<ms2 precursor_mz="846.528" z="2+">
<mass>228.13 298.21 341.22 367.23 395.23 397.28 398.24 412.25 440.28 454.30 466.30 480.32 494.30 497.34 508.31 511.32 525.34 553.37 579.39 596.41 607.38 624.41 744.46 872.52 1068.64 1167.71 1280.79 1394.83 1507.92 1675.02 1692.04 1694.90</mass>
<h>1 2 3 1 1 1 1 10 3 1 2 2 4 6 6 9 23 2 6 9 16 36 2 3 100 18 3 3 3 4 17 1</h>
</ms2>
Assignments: 228.13 internal-LN; 298.21 b3; 341.22 internal-LLN; 395.23 b4-NH3; 412.25 b4; 440.28 internal-LNLV; 454.30 internal-LLNL; 497.34 a5; 508.31 b5-NH3; 525.34 b5; 596.41 a6; 607.38 b6-NH3; 624.41 b6; 744.46 y5; 872.52 y6; 1068.64 y8; 1167.71 y9; 1280.79 y10; 1394.83 y11; 1507.92 y12; 1692.04 prec
Match: ALLNLVPVQK(hib)ELLR 0.90
Modifications: hydroxyisobutyrylation on K10; Elemental formula: C78H138N20O21; Monoisotopic mass: 1691.0345 Da; Intensity explained: 89%; Bond coverage: 7 of 13; Protein match: Band 3 anion transport protein (Slc4a1, P04919); Protein's organism: Mus musculus; Neutral mass: 1691.041 Da; Order taken from the database: A1-L2, P7-V8, K10-R14

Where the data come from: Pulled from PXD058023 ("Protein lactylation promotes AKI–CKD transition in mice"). Species sampled: Mus musculus. Cleaved with trypsin. Data were collected on timsTOF Pro. The peak lists were processed by MaxQuant, which moves fragments of known charge to their 1+ m/z.